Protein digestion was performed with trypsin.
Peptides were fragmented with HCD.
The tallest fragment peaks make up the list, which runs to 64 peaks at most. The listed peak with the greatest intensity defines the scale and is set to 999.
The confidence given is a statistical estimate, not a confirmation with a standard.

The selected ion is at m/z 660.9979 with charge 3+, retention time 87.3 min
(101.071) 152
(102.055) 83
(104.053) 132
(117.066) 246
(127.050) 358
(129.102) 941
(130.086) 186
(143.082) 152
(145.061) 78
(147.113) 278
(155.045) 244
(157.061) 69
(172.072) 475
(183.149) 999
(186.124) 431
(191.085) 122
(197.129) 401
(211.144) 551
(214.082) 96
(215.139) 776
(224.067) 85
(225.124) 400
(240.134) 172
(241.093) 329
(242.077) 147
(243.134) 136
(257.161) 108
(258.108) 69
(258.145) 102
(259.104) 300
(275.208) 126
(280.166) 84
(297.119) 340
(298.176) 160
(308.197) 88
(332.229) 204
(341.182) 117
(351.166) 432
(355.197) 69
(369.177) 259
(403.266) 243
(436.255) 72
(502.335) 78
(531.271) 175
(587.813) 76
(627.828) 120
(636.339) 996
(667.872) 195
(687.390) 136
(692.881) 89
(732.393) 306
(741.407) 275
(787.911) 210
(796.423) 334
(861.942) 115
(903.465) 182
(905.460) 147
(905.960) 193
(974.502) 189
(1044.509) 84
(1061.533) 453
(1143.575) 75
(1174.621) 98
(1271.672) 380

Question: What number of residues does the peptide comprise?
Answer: 18 amino acid residues.

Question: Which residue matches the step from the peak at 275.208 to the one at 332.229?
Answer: The match is glycine (G): gap 57.021, residue mass 57.021.

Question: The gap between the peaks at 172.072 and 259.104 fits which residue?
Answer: The step is 87.032; serine (S) has residue mass 87.032 and matches it.

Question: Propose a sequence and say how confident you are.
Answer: GNSMQEALRFGC(+57.02)QVAGKK (0.99)

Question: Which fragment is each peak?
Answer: 147.113 = y1, 275.208 = y2, 332.229 = y3, 403.266 = y4, 502.335 = y5, 667.872 = y12++, 732.393 = y13++, 796.423 = y14++, 861.942 = y15++, 905.460 = y16++, 172.072 = b2, 259.104 = b3, 129.102 = y1-H2O, 130.086 = y1-NH3, 787.911 = y14-NH3++, 155.045 = b2-NH3, 241.093 = b3-H2O, 242.077 = b3-NH3, 257.161 = int(AGK), 101.071 = Q immonium, 102.055 = E immonium, 104.053 = M immonium, 905.960 = y16++ isotope
Likely co-fragmented peptide: ELGSLPLPLSASEQRQQK (3+), giving 243.134 = b2, 687.390 = y5, 903.465 = y7, 974.502 = y8, 1061.533 = y9, 1174.621 = y10, 1271.672 = y11